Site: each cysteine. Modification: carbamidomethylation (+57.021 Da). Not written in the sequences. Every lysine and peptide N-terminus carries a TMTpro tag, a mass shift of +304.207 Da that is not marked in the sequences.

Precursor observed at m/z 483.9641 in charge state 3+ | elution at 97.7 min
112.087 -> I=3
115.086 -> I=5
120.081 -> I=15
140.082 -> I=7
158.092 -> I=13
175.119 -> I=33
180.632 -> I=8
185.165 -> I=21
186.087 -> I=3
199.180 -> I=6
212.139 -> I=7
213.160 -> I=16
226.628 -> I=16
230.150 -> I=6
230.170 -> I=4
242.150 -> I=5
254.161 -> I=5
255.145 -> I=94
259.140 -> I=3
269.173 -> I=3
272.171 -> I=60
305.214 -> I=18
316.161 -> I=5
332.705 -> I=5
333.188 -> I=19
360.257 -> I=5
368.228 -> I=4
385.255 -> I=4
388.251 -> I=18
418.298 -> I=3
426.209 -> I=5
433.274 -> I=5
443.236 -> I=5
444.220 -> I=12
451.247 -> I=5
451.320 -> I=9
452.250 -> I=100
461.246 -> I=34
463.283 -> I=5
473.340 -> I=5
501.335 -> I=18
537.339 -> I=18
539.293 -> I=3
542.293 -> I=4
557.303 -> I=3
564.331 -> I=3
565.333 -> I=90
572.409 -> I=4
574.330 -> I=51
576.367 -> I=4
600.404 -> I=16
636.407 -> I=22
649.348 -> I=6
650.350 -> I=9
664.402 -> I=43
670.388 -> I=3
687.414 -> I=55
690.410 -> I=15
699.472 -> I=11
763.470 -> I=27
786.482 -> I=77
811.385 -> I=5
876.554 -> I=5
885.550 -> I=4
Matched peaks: 112.087 -> imm R-NH3 | 158.092 -> y_1-NH3 | 175.119 -> y_1 | 185.165 -> int. LV-CO | 186.087 -> int. QG | 213.160 -> int. LV | 242.150 -> int. LQ | 259.140 -> y_2-NH3 | 305.214 -> intact tag | 316.161 -> y_3-NH3 | 333.188 -> y_3 | 443.236 -> y_4-H2O | 444.220 -> y_4-NH3 | 452.250 -> b_1 | 461.246 -> y_4 | 501.335 -> b_2-CH4SO | 537.339 -> a_2 | 557.303 -> y_5-NH3 | 565.333 -> b_2 | 574.330 -> y_5 | 600.404 -> b_3-CH4SO | 636.407 -> a_3 | 664.402 -> b_3 | 670.388 -> y_6-NH3 | 687.414 -> y_6 | 699.472 -> b_4-CH4SO | 763.470 -> b_4 | 786.482 -> y_7 | 876.554 -> b_5 | 885.550 -> y_8
Possible sequences:
#1 M(ox)LVVLLQGTR (prob. 0.99)
PTMs: oxidation on M1 | Calculated mass: 1448.8710 Da | Precursor mass error: -0.3 ppm | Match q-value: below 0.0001

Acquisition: Organism of origin: Mus musculus. The sample: material: chondrocytes; extract: total protein (unenriched); fraction: 09. Cleavage enzyme: trypsin. MS instrument: Orbitrap Fusion Lumos.